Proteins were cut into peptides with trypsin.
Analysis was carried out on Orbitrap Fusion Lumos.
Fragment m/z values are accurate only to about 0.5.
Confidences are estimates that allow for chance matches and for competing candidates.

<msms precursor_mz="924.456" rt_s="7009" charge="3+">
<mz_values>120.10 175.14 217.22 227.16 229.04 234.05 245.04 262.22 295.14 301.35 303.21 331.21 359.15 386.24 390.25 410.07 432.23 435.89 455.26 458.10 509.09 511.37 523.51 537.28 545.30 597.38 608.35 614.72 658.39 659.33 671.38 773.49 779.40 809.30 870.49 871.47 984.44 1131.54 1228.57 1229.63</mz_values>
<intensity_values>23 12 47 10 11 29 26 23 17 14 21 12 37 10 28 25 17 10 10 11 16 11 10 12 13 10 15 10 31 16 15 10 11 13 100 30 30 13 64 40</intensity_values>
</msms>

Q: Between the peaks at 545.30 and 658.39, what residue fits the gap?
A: A difference of 113.09 is observed; it matches leucine or isoleucine (L/I), residue mass 113.08.

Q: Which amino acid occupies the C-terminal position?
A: Arginine, symbol R.

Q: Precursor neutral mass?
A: Using (m/z − 1.00728) × 3, the mass is 2770.346 Da.

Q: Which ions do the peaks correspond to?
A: imm(F) = 120.10, y1+ = 175.14, a2+ = 234.05, b2-NH3+ = 245.04, b2+ = 262.22, y2+ = 303.21, b3+ = 390.25, y3+ = 432.23, y7++ = 435.89, b9++ = 511.37, b4+ = 537.28, y4+ = 545.30, b5+ = 608.35, y5+ = 658.39, y5+ isotope = 659.33, y11++ = 671.38, y6+ = 773.49, b7+ = 809.30, y7+ = 870.49, y7+ isotope = 871.47, y8+ = 984.44, y9+ = 1131.54, y10+ = 1228.57, y10+ isotope = 1229.63

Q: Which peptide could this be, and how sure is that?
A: NFQFASNLVM[Oxidation]FDLPFNPDLLEQR
Match confidence: 99%

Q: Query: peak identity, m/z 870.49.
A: The ion at m/z 870.49 is y7+, corresponding to the last 7 residues (PDLLEQR), charge 1+.

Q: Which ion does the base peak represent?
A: At m/z 870.49 the ion is y7+, which denotes the last 7 residues (PDLLEQR), charge 1+.

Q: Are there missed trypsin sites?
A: Missed cleavages: none.